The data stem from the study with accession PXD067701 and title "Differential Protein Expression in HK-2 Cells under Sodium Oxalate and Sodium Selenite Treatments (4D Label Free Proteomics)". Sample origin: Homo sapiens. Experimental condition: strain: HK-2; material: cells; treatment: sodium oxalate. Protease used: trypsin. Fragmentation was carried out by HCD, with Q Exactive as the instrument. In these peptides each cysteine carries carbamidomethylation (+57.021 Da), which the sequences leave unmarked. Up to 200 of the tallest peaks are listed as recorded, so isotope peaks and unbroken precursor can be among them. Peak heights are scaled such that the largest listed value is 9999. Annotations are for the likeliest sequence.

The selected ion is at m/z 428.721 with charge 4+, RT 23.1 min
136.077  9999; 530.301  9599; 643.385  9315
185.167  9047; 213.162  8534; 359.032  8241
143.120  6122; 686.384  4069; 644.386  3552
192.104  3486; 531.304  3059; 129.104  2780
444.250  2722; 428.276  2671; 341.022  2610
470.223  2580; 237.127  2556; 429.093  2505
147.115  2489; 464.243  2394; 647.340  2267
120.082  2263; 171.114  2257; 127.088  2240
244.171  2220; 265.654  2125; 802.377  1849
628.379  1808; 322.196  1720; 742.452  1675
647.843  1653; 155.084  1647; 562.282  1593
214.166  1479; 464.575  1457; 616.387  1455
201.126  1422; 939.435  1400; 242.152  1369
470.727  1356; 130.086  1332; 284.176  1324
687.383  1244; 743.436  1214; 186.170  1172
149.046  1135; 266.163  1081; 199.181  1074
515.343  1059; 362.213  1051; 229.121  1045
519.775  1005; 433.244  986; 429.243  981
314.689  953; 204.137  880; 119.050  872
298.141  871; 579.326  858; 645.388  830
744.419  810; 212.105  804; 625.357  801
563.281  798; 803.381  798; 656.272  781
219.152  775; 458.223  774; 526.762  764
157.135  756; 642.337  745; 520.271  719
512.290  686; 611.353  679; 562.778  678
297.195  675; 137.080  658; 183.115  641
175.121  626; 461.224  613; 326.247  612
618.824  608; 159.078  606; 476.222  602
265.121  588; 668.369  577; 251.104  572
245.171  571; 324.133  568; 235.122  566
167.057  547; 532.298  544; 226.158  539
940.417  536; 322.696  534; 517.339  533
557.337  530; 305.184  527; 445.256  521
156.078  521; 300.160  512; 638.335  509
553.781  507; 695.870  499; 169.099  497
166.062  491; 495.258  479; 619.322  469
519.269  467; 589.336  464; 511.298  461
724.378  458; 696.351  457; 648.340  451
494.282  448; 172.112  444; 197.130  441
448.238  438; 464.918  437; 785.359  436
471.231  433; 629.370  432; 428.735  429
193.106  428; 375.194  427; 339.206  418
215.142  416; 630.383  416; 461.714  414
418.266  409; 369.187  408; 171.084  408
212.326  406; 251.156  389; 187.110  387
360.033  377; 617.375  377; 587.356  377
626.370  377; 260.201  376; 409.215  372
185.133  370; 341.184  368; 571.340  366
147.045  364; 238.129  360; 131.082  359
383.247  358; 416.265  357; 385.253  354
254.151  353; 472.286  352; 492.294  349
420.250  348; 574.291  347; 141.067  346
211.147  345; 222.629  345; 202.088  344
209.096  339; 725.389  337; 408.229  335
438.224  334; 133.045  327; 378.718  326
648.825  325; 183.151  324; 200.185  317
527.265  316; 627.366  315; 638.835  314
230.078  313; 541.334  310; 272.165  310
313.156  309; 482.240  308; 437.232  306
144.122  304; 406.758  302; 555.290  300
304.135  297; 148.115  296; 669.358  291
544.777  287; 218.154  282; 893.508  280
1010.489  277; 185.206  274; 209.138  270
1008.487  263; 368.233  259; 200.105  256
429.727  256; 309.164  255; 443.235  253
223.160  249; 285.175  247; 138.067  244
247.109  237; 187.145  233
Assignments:
y(1) 147.115
y(2) 284.176
y(3) 383.247
y(4) 511.298
y(5) 642.337
y(6) 802.377
y(7) 939.435
y(7)++ 470.223
y(8)++ 526.762
y(9)++ 562.282
y(9)+++ 375.194
y(10)++ 618.824
y(11)++ 647.340
y(12)++ 695.870
y(12)+++ 464.243
y(13)++ 724.378
b(2) 265.121
b(5) 476.222
y(1)-H2O 129.104
y(1)-NH3 130.086
y(2)-H2O 266.163
y(4)-NH3 494.282
y(6)-NH3 785.359
y(7)-NH3++ 461.714
y(9)-NH3++ 553.781
b(2)-H2O 247.109
b(3)-H2O 304.135
a(2) 237.127
internal GPG 212.105
internal GLA 242.152
internal TGPG 313.156
internal PGLA 339.206
imm(C(cam)) 133.045
imm(Y) 136.077
imm(Y) M+1 137.080
a(2) M+1 238.129
y(12)+++ M+1 464.575
y(7)++ M+1 470.727
y(7)++ M+2 471.231
y(8)++ M+1 527.265
y(10)++ M+1 619.322
y(11)++ M+1 647.843
y(11)++ M+2 648.340
y(6) M+1 803.381
Peptide candidates: {"YTGPGLAIHCMQVHK": "secure"}
Modified residues: only the fixed ones
Monoisotopic mass: 1710.8334 Da
Bonds covered: 13 of 14
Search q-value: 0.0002
Protein match: BUB3-interacting and GLEBS motif-containing protein ZNF207 (ZNF207, O43670)
Position in protein: 45-59
Organism: Homo sapiens
Measured neutral mass: 1710.855 Da
Residues whose order the peaks leave open: Y1-T2